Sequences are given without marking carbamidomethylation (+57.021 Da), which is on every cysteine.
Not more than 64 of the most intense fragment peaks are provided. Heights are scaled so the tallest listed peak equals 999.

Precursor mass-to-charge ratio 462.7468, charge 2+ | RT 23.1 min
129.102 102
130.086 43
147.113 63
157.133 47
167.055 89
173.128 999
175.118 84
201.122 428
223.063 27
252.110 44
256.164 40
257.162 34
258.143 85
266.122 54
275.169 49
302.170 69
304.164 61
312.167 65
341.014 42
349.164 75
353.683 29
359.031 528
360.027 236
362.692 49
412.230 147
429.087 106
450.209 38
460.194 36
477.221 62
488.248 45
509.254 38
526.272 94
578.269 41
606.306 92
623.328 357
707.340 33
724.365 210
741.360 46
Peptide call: SLTPNHQK
Estimated confidence: 99%
Lower-ranked matches: -
Modified residues: none | Calculated monoisotopic mass: 923.4825 Da | Precursor mass error: -3.7 ppm | Backbone bonds with an ion: 6 of 7 | Taxon: Rattus norvegicus | Measured neutral mass: 923.479 Da
What each peak is:
173.128: a2
201.122: b2
623.328: y5
724.365: y6
412.230: y3
129.102: y1-H2O
526.272: y4
606.306: y5-NH3
258.143: y2-NH3
349.164: int. PNH
302.170: b3
312.167: y5++
147.113: y1
477.221: int. PNHQ
266.122: int. HQ
275.169: y2
362.692: y6++
252.110: int. NH
130.086: y1-NH3
450.209: int. TPNH
509.254: y4-NH3
257.162: y2-H2O
707.340: y6-NH3
353.683: y6-H2O++

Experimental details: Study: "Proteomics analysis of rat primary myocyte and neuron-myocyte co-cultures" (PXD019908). Sample species: Rattus norvegicus. Cleaved with trypsin. Instrument of acquisition: Q Exactive.